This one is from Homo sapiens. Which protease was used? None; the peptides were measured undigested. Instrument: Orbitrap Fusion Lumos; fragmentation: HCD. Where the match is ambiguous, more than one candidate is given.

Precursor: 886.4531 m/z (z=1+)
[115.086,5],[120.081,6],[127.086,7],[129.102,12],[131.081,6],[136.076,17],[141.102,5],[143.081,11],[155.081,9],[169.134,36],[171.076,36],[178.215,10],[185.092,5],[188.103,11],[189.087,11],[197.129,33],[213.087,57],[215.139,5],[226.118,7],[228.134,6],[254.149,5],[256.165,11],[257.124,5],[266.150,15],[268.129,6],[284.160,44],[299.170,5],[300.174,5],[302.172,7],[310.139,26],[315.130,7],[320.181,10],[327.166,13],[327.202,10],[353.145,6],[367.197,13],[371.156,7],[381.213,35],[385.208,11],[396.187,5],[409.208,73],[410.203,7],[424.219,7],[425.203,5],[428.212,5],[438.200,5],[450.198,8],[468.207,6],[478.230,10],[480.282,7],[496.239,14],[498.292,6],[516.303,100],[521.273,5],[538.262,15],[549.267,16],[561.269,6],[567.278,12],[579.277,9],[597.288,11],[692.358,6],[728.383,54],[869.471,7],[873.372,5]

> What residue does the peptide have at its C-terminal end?
L/I, leucine or isoleucine.

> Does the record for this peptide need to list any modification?
No.

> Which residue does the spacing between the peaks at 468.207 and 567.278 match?
Difference 99.071, in line with valine (V) (residue mass 99.068).

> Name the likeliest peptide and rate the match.
SAPDPVSTL
Est. probability: 0.99
Next best: none close

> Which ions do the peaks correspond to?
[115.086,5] [?],[120.081,6] [?],[127.086,7] [?],[129.102,12] [?],[131.081,6] [a2],[136.076,17] [?],[141.102,5] [?],[143.081,11] [?],[155.081,9] [?],[169.134,36] [?],[171.076,36] [?],[178.215,10] [?],[185.092,5] [?],[188.103,11] [?],[189.087,11] [?],[197.129,33] [?],[213.087,57] [?],[215.139,5] [y2-18],[226.118,7] [?],[228.134,6] [a3],[254.149,5] [?],[256.165,11] [?],[257.124,5] [?],[266.150,15] [int. PVS-18],[268.129,6] [?],[284.160,44] [int. PVS],[299.170,5] [?],[300.174,5] [?],[302.172,7] [y3-18],[310.139,26] [int. PDP],[315.130,7] [?],[320.181,10] [y3],[327.166,13] [?],[327.202,10] [?],[353.145,6] [b4-18],[367.197,13] [?],[371.156,7] [b4],[381.213,35] [?],[385.208,11] [int. PVST],[396.187,5] [?],[409.208,73] [int. PDPV],[410.203,7] [?],[424.219,7] [?],[425.203,5] [?],[428.212,5] [?],[438.200,5] [?],[450.198,8] [b5-18],[468.207,6] [b5],[478.230,10] [?],[480.282,7] [?],[496.239,14] [int. PDPVS],[498.292,6] [y5-18],[516.303,100] [y5],[521.273,5] [?],[538.262,15] [?],[549.267,16] [b6-18],[561.269,6] [?],[567.278,12] [b6],[579.277,9] [?],[597.288,11] [int. PDPVST],[692.358,6] [?],[728.383,54] [y7],[869.471,7] [?],[873.372,5] [?]

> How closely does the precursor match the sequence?
The theoretical value, m/z 886.4516, yields a relative error of +1.6 ppm.

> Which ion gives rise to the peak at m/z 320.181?
It is y3 at m/z 320.181: the last 3 residues (STL), charge 1+.

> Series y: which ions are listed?
y3, y5 and y7.

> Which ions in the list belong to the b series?
b4, b5 and b6.